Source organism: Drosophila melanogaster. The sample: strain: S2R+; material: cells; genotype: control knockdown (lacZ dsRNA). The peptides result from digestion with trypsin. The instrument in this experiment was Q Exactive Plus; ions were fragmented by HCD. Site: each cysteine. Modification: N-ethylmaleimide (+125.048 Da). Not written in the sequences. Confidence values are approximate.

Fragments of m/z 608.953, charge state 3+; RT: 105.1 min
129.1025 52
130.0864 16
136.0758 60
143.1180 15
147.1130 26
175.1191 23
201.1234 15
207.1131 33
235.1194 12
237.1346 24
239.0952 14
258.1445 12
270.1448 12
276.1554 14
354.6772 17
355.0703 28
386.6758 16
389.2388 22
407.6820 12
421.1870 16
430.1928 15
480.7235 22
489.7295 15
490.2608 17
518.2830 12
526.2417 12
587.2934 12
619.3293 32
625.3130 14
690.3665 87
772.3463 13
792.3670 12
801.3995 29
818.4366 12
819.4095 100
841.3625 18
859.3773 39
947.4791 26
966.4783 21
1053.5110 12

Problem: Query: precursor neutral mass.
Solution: 1823.837 Da, found by subtracting 1.00728 from the m/z and multiplying the difference by 3.

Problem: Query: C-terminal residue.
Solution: Lysine [K].

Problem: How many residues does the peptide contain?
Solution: Peptide length = 15 residues.

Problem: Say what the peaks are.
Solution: 147.1130 (y1), 276.1554 (y2), 389.2388 (y3), 518.2830 (y4), 619.3293 (y5), 690.3665 (y6), 819.4095 (y7), 966.4783 (y8), 1053.5110 (y9), 625.3130 (b5), 772.3463 (b6), 386.6758 (b6(2+)), 859.3773 (b7), 430.1928 (b7(2+)), 129.1025 (y1-H2O), 130.0864 (y1-NH3), 258.1445 (y2-H2O), 801.3995 (y7-H2O), 841.3625 (b7-H2O), 421.1870 (b7-H2O(2+)), 235.1194 (int. PH), 526.2417 (int. PHYQ), 136.0758 (immonium Y)

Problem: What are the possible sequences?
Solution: VPHYQM[Oxidation]SFEATELEK
Posterior probability: 0.99
Close rivals: none